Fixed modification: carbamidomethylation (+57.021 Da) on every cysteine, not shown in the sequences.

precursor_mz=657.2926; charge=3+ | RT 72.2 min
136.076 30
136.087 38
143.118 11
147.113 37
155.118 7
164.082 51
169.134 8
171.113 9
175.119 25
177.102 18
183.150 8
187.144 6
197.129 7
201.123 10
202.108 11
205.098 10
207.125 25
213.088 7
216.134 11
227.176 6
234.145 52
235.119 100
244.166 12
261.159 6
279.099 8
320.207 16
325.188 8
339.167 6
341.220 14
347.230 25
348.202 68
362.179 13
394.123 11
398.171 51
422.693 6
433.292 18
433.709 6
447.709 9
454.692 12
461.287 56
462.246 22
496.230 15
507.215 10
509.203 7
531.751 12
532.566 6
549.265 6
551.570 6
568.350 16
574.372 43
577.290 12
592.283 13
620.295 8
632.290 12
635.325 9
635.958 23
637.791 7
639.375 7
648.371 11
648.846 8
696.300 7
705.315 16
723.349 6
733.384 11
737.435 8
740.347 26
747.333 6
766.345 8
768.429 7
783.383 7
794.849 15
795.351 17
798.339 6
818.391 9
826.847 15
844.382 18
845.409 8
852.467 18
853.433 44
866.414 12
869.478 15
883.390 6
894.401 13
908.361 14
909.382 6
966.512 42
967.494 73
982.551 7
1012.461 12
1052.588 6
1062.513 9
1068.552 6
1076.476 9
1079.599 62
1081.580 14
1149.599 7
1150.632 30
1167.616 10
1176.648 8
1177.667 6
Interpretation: GFIGPGIDVPAPDM[+15.9949]STGER plus a calcium ion in place of two protons (+37.947 Da), site not determined
Assignment confidence: low
Other candidates: none found
Neutral mass: 1968.856 Da
Peak assignments: 175.119 -> y1+; 177.102 -> a2+; 205.098 -> b2+; 422.693 -> y8-CH4SO++; 454.692 -> y8++; 549.265 -> y5+; 551.570 -> y16+++; 635.958 -> precursor-CH4SO+++; 696.300 -> y6+; 747.333 -> y7-CH4SO+; 794.849 -> y16-CH4SO++; 795.351 -> y16-CH4SO++ iso1; 798.339 -> y15++; 826.847 -> y16++; 844.382 -> y8-CH4SO+; 866.414 -> a9+; 883.390 -> y17++; 894.401 -> b9+; 1076.476 -> y10+

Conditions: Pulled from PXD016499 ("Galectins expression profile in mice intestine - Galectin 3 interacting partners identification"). Species sampled: Mus musculus. Recorded for this sample: strain: C57BL/6; material: jejunum enterocytes. Peptides were produced with trypsin as the protease. Fragmentation: HCD.